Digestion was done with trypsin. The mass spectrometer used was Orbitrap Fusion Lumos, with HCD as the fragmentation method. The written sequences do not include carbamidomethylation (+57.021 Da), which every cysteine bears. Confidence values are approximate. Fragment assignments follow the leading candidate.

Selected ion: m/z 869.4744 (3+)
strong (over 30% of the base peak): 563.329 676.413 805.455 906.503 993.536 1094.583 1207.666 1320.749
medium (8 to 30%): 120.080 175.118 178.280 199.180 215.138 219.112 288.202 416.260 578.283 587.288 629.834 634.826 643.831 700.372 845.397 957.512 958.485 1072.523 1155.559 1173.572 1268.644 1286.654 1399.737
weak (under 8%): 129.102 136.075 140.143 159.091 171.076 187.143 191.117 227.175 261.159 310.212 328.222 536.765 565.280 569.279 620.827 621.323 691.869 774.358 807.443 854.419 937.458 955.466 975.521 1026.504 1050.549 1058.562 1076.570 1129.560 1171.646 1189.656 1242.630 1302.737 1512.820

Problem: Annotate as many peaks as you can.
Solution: 175.118 [y1 +R], 288.202 [y2 +L], 416.260 [y3 +Q], 563.329 [y4 +F], 676.413 [y5 +L], 805.455 [y6 +E], 906.503 [y7 +T], 993.536 [y8 +S], 1094.583 [y9 +T], 1207.666 [y10 +L], 1320.749 [y11 +L], 219.112 [b2 +FA], 774.358 [b7], 845.397 [b8 +A], 958.485 [b9 +L], 1072.523 [b10 +N], 536.765 [b10++], 1173.572 [b11 +T], 587.288 [b11++], 1286.654 [b12 +I], 643.831 [b12++], 1399.737 [b13 +L], 700.372 [b13++], 1512.820 [b14 +L], 807.443 [b15++ +T], 975.521 [y8-H2O], 1076.570 [y9-H2O], 1189.656 [y10-H2O], 1302.737 [y11-H2O], 1155.559 [b11-H2O], 578.283 [b11-H2O++], 1268.644 [b12-H2O], 634.826 [b12-H2O++], 191.117 [a2], 187.143 [TI-CO internal], 199.180 [IL-CO internal], 215.138 [TI internal], 227.175 [IL internal], 261.159 [LF internal], 310.212 [TIL-H2O internal], 328.222 [TIL internal], 120.080 [immonium F]

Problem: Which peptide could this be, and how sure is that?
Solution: FASTMVHALNTILLTSTELFQLR (prob. 0.99)

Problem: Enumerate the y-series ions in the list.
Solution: y1, y2, y3, y4, y5, y6, y7, y8, y9, y10 and y11.